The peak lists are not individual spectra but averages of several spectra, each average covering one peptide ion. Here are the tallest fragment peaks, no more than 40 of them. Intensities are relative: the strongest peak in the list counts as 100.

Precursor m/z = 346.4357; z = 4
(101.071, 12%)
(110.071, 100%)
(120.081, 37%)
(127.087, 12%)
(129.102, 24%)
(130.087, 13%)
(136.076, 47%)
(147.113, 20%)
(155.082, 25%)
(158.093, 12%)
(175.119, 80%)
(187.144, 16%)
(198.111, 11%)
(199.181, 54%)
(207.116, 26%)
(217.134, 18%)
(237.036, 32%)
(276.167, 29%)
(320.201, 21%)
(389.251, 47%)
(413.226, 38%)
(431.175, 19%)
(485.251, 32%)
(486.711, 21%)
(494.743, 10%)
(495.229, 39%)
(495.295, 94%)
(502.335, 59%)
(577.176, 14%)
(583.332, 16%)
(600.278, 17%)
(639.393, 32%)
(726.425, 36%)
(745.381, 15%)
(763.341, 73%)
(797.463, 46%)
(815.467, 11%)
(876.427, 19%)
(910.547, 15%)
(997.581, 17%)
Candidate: PGAC(cam)SLASHITLR
Estimated confidence: 99%
Chemical formula: C58H99N19O18S
Intensity explained: 40%
Bond coverage: 9 of 12
Protein: Glutathione S-transferase GstA (gstA, P0A9D2)
Protein positions: 7-19
Order taken from the database: P1-G2, A3-C4, T11-L12
Ion assignments: Imm-H at 110.071; a2+ at 127.087; b2+ at 155.082; y1-NH3+ at 158.093; y1+ at 175.119; y5++ at 320.201; y3+ at 389.251; y4+ at 502.335; y5+ at 639.393; y6+ at 726.425; y7+ at 797.463; y8+ at 910.547; y9+ at 997.581

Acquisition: The origin of the sample is Escherichia coli. Note that fragmentation was by HCD.